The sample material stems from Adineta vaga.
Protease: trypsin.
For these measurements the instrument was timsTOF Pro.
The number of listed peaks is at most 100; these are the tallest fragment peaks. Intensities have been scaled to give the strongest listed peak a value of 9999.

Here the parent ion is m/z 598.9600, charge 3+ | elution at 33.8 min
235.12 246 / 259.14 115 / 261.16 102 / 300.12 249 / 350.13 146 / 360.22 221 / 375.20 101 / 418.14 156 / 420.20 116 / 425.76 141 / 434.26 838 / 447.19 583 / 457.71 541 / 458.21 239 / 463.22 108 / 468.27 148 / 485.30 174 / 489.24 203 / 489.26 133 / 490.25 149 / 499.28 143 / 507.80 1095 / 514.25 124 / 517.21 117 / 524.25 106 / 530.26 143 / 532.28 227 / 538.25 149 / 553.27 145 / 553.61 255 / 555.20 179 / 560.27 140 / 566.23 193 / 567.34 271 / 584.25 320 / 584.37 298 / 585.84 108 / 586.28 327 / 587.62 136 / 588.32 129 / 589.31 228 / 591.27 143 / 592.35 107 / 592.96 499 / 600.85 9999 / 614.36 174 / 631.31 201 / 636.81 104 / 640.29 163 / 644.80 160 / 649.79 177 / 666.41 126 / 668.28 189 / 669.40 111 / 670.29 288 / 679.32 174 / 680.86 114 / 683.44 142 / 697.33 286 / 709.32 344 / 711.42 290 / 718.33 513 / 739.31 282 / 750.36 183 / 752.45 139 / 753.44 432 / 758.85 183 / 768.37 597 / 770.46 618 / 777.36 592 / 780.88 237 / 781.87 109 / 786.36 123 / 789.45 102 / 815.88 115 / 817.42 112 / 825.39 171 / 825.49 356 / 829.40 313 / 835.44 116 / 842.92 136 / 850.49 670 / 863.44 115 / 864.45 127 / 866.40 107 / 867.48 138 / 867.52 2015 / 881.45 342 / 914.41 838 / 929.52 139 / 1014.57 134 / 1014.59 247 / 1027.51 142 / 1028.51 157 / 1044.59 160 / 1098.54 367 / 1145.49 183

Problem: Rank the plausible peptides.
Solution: HPSDFIALHC[Carbamidomethyl]QEVGGK
Est. probability: 0.99

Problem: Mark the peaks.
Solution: b2 (235.12) | y3 (261.16) | internal PSD (300.12) | internal SDF (350.13) | y4 (360.22) | internal PSDF (447.19) | y8^2 (457.71) | internal SDFI (463.22) | y5 (489.26) | y9^2 (514.25) | internal C[Carbamidomethyl]QEV (517.21) | y15^3 (553.27) | y15^3 isotope (553.61) | internal HC[Carbamidomethyl]QE (555.20) | internal PSDFI (560.27) | b5-18 (566.23) | b5 (584.25) | precursor-18^3 (592.96) | internal PSDFIA (631.31) | b11-18^2 (644.80) | b6-18 (679.32) | b6 (697.33) | b12-18^2 (709.32) | b12^2 (718.33) | b7-18 (750.36) | b13-18^2 (758.85) | b7 (768.37) | y7 (777.36) | y14^2 (780.88) | b15-18^2 (815.88) | y15^2 (829.40) | b8-18 (863.44) | b8-18 isotope (864.45) | b8 (881.45) | y8 (914.41) | y9 (1027.51) | y9 isotope (1028.51) | y10 (1098.54)